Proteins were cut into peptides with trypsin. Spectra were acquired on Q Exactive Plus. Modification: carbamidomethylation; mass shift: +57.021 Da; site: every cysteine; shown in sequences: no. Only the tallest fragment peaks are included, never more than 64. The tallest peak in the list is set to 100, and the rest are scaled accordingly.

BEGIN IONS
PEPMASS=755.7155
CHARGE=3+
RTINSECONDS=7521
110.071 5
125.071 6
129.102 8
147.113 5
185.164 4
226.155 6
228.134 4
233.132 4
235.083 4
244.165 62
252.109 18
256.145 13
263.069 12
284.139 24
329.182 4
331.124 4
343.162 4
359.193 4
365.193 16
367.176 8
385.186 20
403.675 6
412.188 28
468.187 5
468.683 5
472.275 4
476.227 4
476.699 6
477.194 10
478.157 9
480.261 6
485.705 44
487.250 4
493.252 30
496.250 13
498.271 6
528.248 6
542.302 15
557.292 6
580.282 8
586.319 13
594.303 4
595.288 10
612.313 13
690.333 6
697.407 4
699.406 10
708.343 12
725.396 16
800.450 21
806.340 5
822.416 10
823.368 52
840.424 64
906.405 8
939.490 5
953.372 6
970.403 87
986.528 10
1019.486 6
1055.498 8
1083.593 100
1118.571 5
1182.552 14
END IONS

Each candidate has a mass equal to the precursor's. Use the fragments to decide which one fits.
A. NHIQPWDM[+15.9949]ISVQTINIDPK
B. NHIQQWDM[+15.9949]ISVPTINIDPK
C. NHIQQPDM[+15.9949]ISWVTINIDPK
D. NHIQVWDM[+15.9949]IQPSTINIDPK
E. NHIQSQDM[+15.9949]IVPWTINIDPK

Answer: E
b and y ions matched: 11 for A, 14 for B, 11 for C, 11 for D and 18 for E.

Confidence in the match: almost certain
Fragment annotation: 970.403 [b8]; 244.165 [y2]; 823.368 [b7]; 485.705 [b8^2+]; 493.252 [b4]; 412.188 [b7^2+]; 284.139 [int(PW)]; 800.450 [y7]; 385.186 [int(PWT)]; 252.109 [b2]; 365.193 [b3]; 725.396 [int(PWTINI)]; 1182.552 [b10]; 586.319 [y5]; 256.145 [int(PW-CO)]; 612.313 [int(PWTIN)]; 708.343 [b6]; 263.069 [int(DM[+15.9949])]; 477.194 [b8-NH3^2+]; 699.406 [y6]; 986.528 [y8]; 478.157 [int(SQDM[+15.9949])]; 129.102 [y1-H2O]; 580.282 [b5]; 367.176 [int(PWT-H2O)]; 906.405 [b8-CH4SO]; 953.372 [b8-NH3]; 498.271 [int(PWTI)]; 1019.486 [b9-CH4SO]; 226.155 [y2-H2O]; 690.333 [b6-H2O]; 476.699 [b8-H2O^2+]; 403.675 [b7-NH3^2+]; 110.071 [immonium H]; 147.113 [y1]; 806.340 [b7-NH3]; 472.275 [y4]; 228.134 [int(IN)]; 331.124 [int(SQD)]; 359.193 [y3]; 343.162 [int(NID)]; 329.182 [int(IQS)]; 476.227 [b4-NH3]; 235.083 [b2-NH3]